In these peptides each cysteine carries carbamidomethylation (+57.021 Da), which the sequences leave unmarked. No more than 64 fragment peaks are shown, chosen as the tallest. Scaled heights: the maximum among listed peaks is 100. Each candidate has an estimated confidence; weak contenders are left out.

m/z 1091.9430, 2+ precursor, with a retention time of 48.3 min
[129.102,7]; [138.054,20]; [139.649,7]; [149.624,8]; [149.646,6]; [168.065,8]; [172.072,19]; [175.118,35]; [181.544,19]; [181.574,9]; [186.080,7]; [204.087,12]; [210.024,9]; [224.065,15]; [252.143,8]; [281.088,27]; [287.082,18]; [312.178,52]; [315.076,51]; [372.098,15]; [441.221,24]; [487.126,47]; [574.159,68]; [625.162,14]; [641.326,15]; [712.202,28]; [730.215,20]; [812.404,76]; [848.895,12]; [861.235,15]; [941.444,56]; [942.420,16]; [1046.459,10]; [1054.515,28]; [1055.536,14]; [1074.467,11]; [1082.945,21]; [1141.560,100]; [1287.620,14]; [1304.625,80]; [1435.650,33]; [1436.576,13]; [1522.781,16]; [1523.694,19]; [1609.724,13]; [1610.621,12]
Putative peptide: GN[-17.0265]CGDSSSMYSLEGNTVEHR (medium, 70%)
Identified fragments: 172.072 [internal GN]; 175.118 [y1]; 287.082 [a3]; 312.178 [y2]; 315.076 [b3]; 372.098 [b4]; 441.221 [y3]; 487.126 [b5]; 574.159 [b6]; 641.326 [y5]; 730.215 [b8-H2O]; 812.404 [y7]; 848.895 [y15++]; 861.235 [b9-H2O]; 941.444 [y8]; 1054.515 [y9]; 1082.945 [prec-H2O++]; 1141.560 [y10]; 1304.625 [y11]; 1435.650 [y12]; 1609.724 [y14]

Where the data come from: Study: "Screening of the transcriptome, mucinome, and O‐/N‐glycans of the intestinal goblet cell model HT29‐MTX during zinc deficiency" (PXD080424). Organism of origin: Homo sapiens. Lysate or supernatant filtered and concentrated; mucins enriched with StcE(E447D) beads, eluted in SDC, reduced and alkylated, digested with mucinase SmE then trypsin, desalted on Strata-X SPE; label-free LC-MS/MS on an Orbitrap Eclipse. Protein digestion was performed with trypsin. The fragmentation method was HCD, and the measurements were made on Orbitrap Eclipse.